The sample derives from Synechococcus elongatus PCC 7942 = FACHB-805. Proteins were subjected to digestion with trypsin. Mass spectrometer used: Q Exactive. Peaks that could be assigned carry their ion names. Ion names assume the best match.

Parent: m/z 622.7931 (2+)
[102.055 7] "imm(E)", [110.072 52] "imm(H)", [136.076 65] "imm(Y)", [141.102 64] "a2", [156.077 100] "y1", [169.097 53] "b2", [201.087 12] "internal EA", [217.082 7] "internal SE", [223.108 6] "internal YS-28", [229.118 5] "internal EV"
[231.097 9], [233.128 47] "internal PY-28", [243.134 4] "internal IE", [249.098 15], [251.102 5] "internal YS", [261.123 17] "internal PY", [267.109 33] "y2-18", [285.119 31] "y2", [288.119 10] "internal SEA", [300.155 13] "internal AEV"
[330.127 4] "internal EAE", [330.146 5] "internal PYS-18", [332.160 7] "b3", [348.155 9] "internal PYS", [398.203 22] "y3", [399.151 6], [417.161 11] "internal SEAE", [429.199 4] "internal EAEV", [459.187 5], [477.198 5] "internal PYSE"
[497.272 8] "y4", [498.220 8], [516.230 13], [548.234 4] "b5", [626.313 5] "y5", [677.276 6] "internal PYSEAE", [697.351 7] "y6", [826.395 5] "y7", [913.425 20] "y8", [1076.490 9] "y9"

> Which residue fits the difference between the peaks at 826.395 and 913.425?
The spacing comes out at 87.030. That corresponds to serine (S), residue mass 87.032.

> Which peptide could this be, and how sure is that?
APYSEAEVIEH
Probability: 99%

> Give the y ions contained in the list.
y1, y2, y3, y4, y5, y6, y7, y8 and y9.

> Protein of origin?
Phycobilisome rod linker polypeptide (Synpcc7942_1050, Q31PD9), residues 107 to 117 (not unique: other genes encoding it, 1).

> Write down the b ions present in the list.
b2, b3 and b5.

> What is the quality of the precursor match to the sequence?
A theoretical m/z of 622.7933 puts the error at -0.3 ppm.